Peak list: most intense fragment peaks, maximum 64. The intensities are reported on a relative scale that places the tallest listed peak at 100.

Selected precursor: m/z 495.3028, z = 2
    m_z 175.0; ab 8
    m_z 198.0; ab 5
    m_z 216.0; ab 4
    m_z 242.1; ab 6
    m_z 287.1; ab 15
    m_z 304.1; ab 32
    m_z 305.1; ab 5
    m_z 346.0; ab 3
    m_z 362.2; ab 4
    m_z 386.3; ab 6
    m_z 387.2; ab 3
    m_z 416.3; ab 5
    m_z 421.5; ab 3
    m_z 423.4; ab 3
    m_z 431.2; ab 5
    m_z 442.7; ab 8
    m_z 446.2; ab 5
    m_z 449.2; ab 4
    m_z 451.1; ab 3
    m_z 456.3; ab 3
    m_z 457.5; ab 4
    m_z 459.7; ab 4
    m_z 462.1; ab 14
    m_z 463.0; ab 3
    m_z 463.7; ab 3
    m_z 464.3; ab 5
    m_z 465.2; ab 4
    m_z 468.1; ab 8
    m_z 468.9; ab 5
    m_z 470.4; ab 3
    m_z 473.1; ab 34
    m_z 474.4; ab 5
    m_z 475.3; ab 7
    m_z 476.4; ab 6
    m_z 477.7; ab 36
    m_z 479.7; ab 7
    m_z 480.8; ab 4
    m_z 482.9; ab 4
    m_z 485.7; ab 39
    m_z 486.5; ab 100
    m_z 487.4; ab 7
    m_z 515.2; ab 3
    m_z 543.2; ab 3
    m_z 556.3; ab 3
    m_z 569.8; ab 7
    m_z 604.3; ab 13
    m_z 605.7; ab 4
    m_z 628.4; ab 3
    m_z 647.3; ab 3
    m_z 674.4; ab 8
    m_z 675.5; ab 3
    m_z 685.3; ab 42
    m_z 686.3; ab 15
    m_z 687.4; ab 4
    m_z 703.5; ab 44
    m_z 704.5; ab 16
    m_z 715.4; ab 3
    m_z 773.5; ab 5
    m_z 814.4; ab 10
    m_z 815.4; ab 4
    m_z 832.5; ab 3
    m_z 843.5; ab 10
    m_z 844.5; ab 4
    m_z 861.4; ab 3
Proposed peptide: (cam)-TKVEISKK (prob. 80%)
Observed mass: 988.591 Da
Matched peaks: b2 287.1 | y3 362.2 | b3 386.3 | y4 475.3 | p-H2O++ 486.5 | y5 604.3 | b5 628.4 | y6 703.5 | y6 isotope 704.5 | b6 715.4 | b7 843.5 | b7 isotope 844.5

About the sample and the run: Material from Mus musculus was analysed. Experimental condition: strain: Neuro2A; material: cells; extract: FLAG immunoprecipitate. The digesting enzyme was trypsin. The mass spectrometer used for acquisition was LTQ Orbitrap. Fragments were measured at unit resolution, so match them within 0.5 m/z.